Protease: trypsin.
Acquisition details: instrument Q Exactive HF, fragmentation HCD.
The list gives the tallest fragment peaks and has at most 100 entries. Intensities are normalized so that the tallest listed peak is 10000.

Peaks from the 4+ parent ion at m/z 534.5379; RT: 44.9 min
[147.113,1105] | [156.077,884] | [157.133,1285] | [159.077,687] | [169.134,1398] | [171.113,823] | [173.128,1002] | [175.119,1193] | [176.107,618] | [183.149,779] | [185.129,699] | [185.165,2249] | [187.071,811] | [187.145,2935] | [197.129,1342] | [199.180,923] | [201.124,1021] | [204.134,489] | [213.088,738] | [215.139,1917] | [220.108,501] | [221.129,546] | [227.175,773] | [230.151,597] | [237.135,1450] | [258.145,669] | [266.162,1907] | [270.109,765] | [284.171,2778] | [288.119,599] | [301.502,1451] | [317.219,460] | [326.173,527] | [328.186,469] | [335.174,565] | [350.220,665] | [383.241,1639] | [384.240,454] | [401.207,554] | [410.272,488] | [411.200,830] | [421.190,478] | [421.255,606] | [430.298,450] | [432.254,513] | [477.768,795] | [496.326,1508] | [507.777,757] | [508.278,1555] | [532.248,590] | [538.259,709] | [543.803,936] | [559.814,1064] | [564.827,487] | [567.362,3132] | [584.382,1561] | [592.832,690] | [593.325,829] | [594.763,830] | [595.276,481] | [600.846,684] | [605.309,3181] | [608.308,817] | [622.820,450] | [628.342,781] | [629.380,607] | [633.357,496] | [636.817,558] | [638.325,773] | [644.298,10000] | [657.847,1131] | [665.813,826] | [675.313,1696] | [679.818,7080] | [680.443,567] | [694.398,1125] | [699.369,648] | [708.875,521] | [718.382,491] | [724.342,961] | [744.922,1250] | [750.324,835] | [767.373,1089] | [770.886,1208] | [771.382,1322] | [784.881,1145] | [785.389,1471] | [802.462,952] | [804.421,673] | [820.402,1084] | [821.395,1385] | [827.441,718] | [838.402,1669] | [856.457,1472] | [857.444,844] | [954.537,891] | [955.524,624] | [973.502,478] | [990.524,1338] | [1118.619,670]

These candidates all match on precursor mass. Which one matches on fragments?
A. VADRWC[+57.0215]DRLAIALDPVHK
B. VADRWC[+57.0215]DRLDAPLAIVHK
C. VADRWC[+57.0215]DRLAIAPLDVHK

The answer is B. Ion matches (b and y): 4 for A, 11 for B and 4 for C.

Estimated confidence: confident
Annotated peaks: {"y1": 147.113, "b2": 171.113, "a3": 258.145, "y2-H2O": 266.162, "y2": 284.171, "int IVH": 350.220, "y3": 383.241, "int AIVH": 421.255, "y4": 496.326, "y5": 567.362, "b10 2+": 644.298, "b11 2+": 679.818, "y6": 680.443, "b13 2+": 784.881, "b13 2+ isotope": 785.389, "b14 2+": 820.402}